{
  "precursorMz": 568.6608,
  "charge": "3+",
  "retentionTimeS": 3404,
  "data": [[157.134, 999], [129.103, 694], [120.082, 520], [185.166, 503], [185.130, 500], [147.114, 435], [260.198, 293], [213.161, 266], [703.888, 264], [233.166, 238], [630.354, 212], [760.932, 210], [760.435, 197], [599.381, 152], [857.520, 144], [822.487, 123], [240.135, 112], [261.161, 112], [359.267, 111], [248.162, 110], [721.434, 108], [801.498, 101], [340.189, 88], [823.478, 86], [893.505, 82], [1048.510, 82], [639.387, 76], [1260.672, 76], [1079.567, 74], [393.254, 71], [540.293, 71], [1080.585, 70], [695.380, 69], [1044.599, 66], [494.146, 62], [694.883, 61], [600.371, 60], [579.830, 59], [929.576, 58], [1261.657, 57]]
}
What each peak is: {"147.114": "y1+", "260.198": "y2+", "359.267": "y3+", "929.576": "y8+", "579.830": "y10++", "630.354": "y11++", "703.888": "y12++", "760.435": "y13++", "185.130": "b2+", "129.103": "y1-H2O+", "694.883": "y12-H2O++", "695.380": "y12-NH3++", "157.134": "a2+", "185.166": "internal-IV-CO", "213.161": "internal-IV", "233.166": "internal-LF-CO", "261.161": "internal-LF", "120.082": "F immonium", "760.932": "y13++ iso1"}
First choice: ALLFTNDKNTNIVLK, 0.99
Molecular formula: C77H130N20O23 | Monoisotopic mass: 1702.9618 Da | Precursor error: -0.7 ppm | Matched intensity: 76% | Cleavages seen: 8 of 14 | Taxon: Plasmodium falciparum | Order not shown by the fragments: A1-L2, N6-D7, K8-I12

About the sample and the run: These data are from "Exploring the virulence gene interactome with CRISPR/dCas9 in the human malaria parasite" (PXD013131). The sample was obtained from Plasmodium falciparum 3D7. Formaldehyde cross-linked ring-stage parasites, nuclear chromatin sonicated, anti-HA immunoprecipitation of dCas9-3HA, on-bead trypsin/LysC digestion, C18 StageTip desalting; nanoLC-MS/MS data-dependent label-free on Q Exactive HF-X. Recorded for this sample: strain: 3D7. The digesting enzyme was trypsin. Fragmentation: HCD; instrument: Q Exactive HF-X.